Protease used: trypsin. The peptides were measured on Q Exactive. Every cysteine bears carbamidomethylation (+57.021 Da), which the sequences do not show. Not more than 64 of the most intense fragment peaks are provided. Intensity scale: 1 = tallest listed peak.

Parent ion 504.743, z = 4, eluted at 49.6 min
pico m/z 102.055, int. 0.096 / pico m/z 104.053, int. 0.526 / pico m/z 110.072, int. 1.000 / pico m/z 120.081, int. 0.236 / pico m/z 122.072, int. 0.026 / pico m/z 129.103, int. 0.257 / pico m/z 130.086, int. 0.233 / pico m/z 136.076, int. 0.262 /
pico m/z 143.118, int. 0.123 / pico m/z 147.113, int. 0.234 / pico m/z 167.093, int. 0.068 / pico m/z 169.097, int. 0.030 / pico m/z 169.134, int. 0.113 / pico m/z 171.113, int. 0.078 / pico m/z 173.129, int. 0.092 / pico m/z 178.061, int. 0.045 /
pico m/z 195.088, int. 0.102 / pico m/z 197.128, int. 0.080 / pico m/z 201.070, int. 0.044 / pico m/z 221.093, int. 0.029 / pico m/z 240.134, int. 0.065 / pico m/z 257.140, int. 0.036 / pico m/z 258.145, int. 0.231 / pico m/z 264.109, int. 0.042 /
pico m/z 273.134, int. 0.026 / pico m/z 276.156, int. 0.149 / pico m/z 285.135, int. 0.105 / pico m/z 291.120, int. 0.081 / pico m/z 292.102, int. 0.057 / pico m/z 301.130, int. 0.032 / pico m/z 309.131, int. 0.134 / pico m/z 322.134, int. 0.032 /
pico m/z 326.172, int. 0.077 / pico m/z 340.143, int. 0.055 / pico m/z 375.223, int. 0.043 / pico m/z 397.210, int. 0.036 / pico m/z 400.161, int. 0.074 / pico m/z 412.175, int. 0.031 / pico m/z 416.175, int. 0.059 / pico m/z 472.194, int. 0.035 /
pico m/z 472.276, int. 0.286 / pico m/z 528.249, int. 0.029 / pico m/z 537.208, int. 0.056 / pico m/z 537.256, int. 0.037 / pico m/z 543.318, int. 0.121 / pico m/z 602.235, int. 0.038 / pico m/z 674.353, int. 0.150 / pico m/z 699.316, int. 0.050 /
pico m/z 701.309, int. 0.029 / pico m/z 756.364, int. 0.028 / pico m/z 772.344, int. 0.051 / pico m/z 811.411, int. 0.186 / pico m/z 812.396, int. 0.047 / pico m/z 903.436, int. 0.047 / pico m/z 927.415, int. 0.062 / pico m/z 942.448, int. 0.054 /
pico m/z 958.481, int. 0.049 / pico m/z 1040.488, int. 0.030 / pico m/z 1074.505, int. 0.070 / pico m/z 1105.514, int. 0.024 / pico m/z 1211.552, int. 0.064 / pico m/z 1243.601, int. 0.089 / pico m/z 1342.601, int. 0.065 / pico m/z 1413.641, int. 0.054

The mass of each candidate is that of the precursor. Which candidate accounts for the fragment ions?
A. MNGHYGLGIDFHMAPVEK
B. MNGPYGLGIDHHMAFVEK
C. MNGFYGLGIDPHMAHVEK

A fits best. Counting the matched b and y ions gives 11 for A, 5 for B and 3 for C.

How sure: 99%
Fragment matches:
  147.113 y1+ +K
  276.156 y2+ +E
  375.223 y3+ +V
  472.276 y4+ +P
  543.318 y5+ +A
  674.353 y6+ +M
  811.411 y7+ +H
  958.481 y8+ +F
  537.256 y9++ +D
  1243.601 y11+ +GI
  1342.601 b12+
  129.103 y1-H2O+
  130.086 y1-NH3+
  258.145 y2-H2O+
  397.210 y7-H2O++
  528.249 y9-H2O++
  143.118 internal GL-CO
  167.093 internal GH-CO
  169.097 internal AP
  169.134 internal PV-CO
  171.113 internal GL
  195.088 internal GH
  197.128 internal PV
  221.093 internal YG
  257.140 internal FH-CO
  273.134 internal HY-CO
  285.135 internal FH
  301.130 internal HY
  309.131 internal NGH
  326.172 internal PVE
  340.143 internal HMA
  400.161 internal DFH
  416.175 internal FHM
  472.194 internal NGHY
  102.055 imm(E)
  104.053 imm(M)
  110.072 imm(H)
  120.081 imm(F)
  136.076 imm(Y)